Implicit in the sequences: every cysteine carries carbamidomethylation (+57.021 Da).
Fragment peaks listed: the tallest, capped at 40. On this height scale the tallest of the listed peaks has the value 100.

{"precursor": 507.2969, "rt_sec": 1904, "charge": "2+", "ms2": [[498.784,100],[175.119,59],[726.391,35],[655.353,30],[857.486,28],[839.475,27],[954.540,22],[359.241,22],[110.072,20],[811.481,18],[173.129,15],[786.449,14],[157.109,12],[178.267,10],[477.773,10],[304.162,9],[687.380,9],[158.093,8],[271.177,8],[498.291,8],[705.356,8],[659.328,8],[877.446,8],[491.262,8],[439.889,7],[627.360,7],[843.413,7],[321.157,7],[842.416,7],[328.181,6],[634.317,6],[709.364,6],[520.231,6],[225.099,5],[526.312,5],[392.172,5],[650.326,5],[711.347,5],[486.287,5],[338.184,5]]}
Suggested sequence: RAVAQEAIR (99%)
PTMs: none | Elemental formula: C42H76N16O13 | Share of listed intensity explained: 68% | Source protein: Flagellar motor switch protein FliG (fliG, Q2KCG9) | Precursor neutral mass: 1012.579 Da | Stretches of unproven order: A4-Q5
Explained peaks: 157.109 -> y1-H2O, 158.093 -> y1-NH3, 175.119 -> y1, 271.177 -> y2-NH3, 328.181 -> b6²⁺, 359.241 -> y3, 498.291 -> p-H2O²⁺, 498.784 -> p-NH3²⁺, 526.312 -> b5, 627.360 -> a6, 655.353 -> b6, 687.380 -> y6, 709.364 -> b7-NH3, 726.391 -> b7, 786.449 -> y7, 811.481 -> a8, 839.475 -> b8, 857.486 -> y8

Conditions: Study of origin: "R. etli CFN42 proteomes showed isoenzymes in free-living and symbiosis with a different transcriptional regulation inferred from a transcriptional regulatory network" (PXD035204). Sample source (organism): Rhizobium etli CFN 42. Experimental condition: strain: CFN42; material: free-living cells; setting: free-living culture; time: 6 h growth; medium: minimal medium with ammonium chloride and succinate. The protein sample was treated with trypsin for digestion. MS/MS on LTQ, fragmentation by HCD.